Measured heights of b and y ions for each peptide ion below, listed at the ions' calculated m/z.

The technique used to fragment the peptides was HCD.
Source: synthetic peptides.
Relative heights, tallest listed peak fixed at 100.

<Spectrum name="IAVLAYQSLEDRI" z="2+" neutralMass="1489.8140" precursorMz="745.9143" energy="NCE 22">
<peak_list>
  <pt productMz="1023.511" ab="100" annotation="y8"/>
  <pt productMz="284.197" ab="91" annotation="b3"/>
  <pt productMz="1094.548" ab="89" annotation="y9"/>
  <pt productMz="732.389" ab="58" annotation="y6"/>
  <pt productMz="860.447" ab="50" annotation="y7"/>
  <pt productMz="468.318" ab="49" annotation="b5"/>
  <pt productMz="1207.632" ab="48" annotation="y10"/>
  <pt productMz="185.128" ab="46" annotation="b2"/>
  <pt productMz="653.854" ab="43" annotation="y11(2+)"/>
  <pt productMz="680.367" ab="41" annotation="b12(2+)"/>
  <pt productMz="397.281" ab="34" annotation="b4"/>
  <pt productMz="532.273" ab="26" annotation="y4"/>
  <pt productMz="631.381" ab="24" annotation="b6"/>
  <pt productMz="759.440" ab="22" annotation="b7"/>
  <pt productMz="645.357" ab="19" annotation="y5"/>
  <pt productMz="604.320" ab="19" annotation="y10(2+)"/>
  <pt productMz="403.230" ab="18" annotation="y3"/>
  <pt productMz="1306.700" ab="12" annotation="y11"/>
  <pt productMz="288.203" ab="9" annotation="y2"/>
  <pt productMz="846.472" ab="7" annotation="b8"/>
  <pt productMz="689.372" ab="6" annotation="y12(2+)"/>
  <pt productMz="1088.599" ab="5" annotation="b10"/>
  <pt productMz="959.556" ab="5" annotation="b9"/>
  <pt productMz="512.259" ab="3" annotation="y8(2+)"/>
  <pt productMz="1377.737" ab="3" annotation="y12"/>
  <pt productMz="547.777" ab="3" annotation="y9(2+)"/>
  <pt productMz="1203.626" ab="2" annotation="b11"/>
  <pt productMz="430.727" ab="1" annotation="y7(2+)"/>
  <pt productMz="132.102" ab="1" annotation="y1"/>
</peak_list>
</Spectrum>

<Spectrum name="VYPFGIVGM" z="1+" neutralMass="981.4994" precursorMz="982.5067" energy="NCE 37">
<peak_list>
  <pt productMz="263.139" ab="100" annotation="b2"/>
  <pt productMz="207.080" ab="55" annotation="y2"/>
  <pt productMz="150.058" ab="42" annotation="y1"/>
  <pt productMz="564.282" ab="38" annotation="b5"/>
  <pt productMz="306.148" ab="37" annotation="y3"/>
  <pt productMz="677.366" ab="22" annotation="b6"/>
  <pt productMz="720.375" ab="17" annotation="y7"/>
  <pt productMz="360.192" ab="15" annotation="b3"/>
</peak_list>
</Spectrum>

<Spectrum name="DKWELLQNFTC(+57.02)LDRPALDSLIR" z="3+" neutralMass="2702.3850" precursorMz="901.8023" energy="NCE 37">
<peak_list>
  <pt productMz="488.319" ab="100" annotation="y4"/>
  <pt productMz="175.119" ab="52" annotation="y1"/>
  <pt productMz="884.520" ab="43" annotation="y8"/>
  <pt productMz="520.814" ab="40" annotation="y9(2+)"/>
  <pt productMz="1016.536" ab="37" annotation="y17(2+)"/>
  <pt productMz="244.129" ab="26" annotation="b2"/>
  <pt productMz="430.208" ab="26" annotation="b3"/>
  <pt productMz="959.994" ab="26" annotation="y16(2+)"/>
  <pt productMz="1073.078" ab="24" annotation="y18(2+)"/>
  <pt productMz="895.965" ab="21" annotation="y15(2+)"/>
  <pt productMz="1137.599" ab="20" annotation="y19(2+)"/>
  <pt productMz="1230.639" ab="11" annotation="y20(2+)"/>
  <pt productMz="559.251" ab="9" annotation="b4"/>
  <pt productMz="603.346" ab="8" annotation="y5"/>
  <pt productMz="765.409" ab="8" annotation="y13(2+)"/>
  <pt productMz="1040.621" ab="8" annotation="y9"/>
  <pt productMz="838.943" ab="7" annotation="y14(2+)"/>
  <pt productMz="672.335" ab="7" annotation="b5"/>
  <pt productMz="288.203" ab="5" annotation="y2"/>
  <pt productMz="401.287" ab="4" annotation="y3"/>
  <pt productMz="785.419" ab="4" annotation="b6"/>
  <pt productMz="714.885" ab="4" annotation="y12(2+)"/>
  <pt productMz="716.430" ab="3" annotation="y6"/>
</peak_list>
</Spectrum>